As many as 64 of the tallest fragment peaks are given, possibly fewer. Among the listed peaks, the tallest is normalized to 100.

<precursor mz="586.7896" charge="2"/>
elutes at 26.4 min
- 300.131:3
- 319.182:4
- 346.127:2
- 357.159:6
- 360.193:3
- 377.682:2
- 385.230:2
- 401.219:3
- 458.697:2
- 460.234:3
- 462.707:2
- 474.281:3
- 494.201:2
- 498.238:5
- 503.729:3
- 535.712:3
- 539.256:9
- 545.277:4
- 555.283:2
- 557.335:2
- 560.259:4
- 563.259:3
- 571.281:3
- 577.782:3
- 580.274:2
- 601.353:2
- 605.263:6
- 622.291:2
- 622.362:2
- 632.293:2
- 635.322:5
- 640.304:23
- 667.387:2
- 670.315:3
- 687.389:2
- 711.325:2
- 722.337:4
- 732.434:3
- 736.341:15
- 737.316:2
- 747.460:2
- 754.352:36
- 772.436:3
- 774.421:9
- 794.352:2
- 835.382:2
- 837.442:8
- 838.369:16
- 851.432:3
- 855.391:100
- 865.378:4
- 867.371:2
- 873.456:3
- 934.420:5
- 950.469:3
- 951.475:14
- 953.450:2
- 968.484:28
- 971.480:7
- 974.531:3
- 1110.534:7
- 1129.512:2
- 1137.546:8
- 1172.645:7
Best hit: GFLTNTNSYR
Assignment confidence: almost certain, 99%
Modified residues: none; Chemical formula: C51H77N15O17; Monoisotopic mass: 1171.5622 Da; Mass error: +2.1 ppm; Intensity explained: 57%; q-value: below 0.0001; Observed mass: 1171.565 Da
Ion assignments:
- 300.131:3 [unassigned]
- 319.182:4 [unassigned]
- 346.127:2 [unassigned]
- 357.159:6 [unassigned]
- 360.193:3 [unassigned]
- 377.682:2 [y6++]
- 385.230:2 [unassigned]
- 401.219:3 [b4-H2O+]
- 458.697:2 [unassigned]
- 460.234:3 [unassigned]
- 462.707:2 [unassigned]
- 474.281:3 [unassigned]
- 494.201:2 [unassigned]
- 498.238:5 [unassigned]
- 503.729:3 [unassigned]
- 535.712:3 [unassigned]
- 539.256:9 [y4+]
- 545.277:4 [unassigned]
- 555.283:2 [unassigned]
- 557.335:2 [unassigned]
- 560.259:4 [unassigned]
- 563.259:3 [unassigned]
- 571.281:3 [unassigned]
- 577.782:3 [prec-H2O++]
- 580.274:2 [unassigned]
- 601.353:2 [unassigned]
- 605.263:6 [unassigned]
- 622.291:2 [y5-H2O+]
- 622.362:2 [unassigned]
- 632.293:2 [unassigned]
- 635.322:5 [unassigned]
- 640.304:23 [y5+]
- 667.387:2 [unassigned]
- 670.315:3 [unassigned]
- 687.389:2 [unassigned]
- 711.325:2 [unassigned]
- 722.337:4 [unassigned]
- 732.434:3 [unassigned]
- 736.341:15 [y6-H2O+]
- 737.316:2 [y6-NH3+]
- 747.460:2 [unassigned]
- 754.352:36 [y6+]
- 772.436:3 [unassigned]
- 774.421:9 [unassigned]
- 794.352:2 [unassigned]
- 835.382:2 [b8+]
- 837.442:8 [unassigned]
- 838.369:16 [y7-NH3+]
- 851.432:3 [unassigned]
- 855.391:100 [y7+]
- 865.378:4 [unassigned]
- 867.371:2 [unassigned]
- 873.456:3 [unassigned]
- 934.420:5 [unassigned]
- 950.469:3 [y8-H2O+]
- 951.475:14 [unassigned]
- 953.450:2 [unassigned]
- 968.484:28 [y8+]
- 971.480:7 [unassigned]
- 974.531:3 [unassigned]
- 1110.534:7 [unassigned]
- 1129.512:2 [unassigned]
- 1137.546:8 [unassigned]
- 1172.645:7 [unassigned]

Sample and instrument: Source organism: Flavobacterium johnsoniae. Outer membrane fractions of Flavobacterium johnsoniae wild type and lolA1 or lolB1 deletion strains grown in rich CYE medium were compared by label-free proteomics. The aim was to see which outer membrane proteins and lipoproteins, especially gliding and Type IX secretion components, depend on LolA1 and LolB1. Digest: trypsin. These spectra were measured on timsTOF Pro.